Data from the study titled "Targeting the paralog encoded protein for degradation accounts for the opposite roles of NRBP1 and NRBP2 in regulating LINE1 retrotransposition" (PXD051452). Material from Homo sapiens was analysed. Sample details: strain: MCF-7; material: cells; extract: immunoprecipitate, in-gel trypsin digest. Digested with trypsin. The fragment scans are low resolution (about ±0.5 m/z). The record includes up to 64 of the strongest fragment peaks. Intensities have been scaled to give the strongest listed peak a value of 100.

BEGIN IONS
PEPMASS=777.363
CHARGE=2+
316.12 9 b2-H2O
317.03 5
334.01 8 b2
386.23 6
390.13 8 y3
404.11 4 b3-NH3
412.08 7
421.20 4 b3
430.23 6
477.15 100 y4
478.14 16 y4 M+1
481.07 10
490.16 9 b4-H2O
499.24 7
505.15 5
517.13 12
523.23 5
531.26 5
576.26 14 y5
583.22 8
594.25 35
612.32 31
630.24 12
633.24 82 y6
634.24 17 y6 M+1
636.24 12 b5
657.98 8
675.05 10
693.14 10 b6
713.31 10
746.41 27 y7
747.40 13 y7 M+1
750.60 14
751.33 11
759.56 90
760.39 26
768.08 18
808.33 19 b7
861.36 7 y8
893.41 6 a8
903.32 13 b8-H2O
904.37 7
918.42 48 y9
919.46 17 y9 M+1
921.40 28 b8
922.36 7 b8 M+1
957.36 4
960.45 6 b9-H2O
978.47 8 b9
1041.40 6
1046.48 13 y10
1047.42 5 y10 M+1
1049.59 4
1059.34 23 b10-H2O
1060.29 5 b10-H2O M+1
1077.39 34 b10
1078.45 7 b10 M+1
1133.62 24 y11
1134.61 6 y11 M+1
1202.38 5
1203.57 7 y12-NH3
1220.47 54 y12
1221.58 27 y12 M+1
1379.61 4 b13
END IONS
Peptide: [+42.0106]-YQSSQGDIGVSQSR (confidence 85%)
Modified residues: acetylation on the N-terminus; Molecular formula: C63H100N20O26; Matched intensity: 66%; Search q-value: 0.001; Taxon: Homo sapiens; Observed mass: 1552.711 Da; Order taken from the database: Y1-Q2, Q12-S13